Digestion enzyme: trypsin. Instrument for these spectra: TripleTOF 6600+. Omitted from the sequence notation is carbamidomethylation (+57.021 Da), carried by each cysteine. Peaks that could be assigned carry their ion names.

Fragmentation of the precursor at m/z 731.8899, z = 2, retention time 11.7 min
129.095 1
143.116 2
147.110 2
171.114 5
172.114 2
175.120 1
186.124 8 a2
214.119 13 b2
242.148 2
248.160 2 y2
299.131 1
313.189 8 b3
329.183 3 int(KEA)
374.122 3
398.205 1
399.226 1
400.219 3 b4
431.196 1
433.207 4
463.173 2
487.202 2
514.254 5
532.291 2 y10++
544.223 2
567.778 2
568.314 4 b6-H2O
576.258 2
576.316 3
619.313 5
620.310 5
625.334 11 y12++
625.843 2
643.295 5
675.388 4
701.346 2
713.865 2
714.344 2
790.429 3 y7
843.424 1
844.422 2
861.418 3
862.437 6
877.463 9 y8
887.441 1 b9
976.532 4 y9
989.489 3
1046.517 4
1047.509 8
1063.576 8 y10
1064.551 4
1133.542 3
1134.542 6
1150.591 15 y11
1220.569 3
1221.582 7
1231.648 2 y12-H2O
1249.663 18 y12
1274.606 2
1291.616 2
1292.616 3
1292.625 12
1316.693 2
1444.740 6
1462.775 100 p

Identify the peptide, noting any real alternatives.
1) NVVSSVSDVKEATK	0.99

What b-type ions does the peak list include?
b2, b3, b4 and b9.

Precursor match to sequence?
The error is -1.5 ppm relative to the theoretical m/z of 731.8910.

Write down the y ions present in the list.
y2, y7, y8, y9, y10, y11 and y12.

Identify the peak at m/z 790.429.
The peak at m/z 790.429 comes from y7, that is, the last 7 residues (DVKEATK), charge 1+.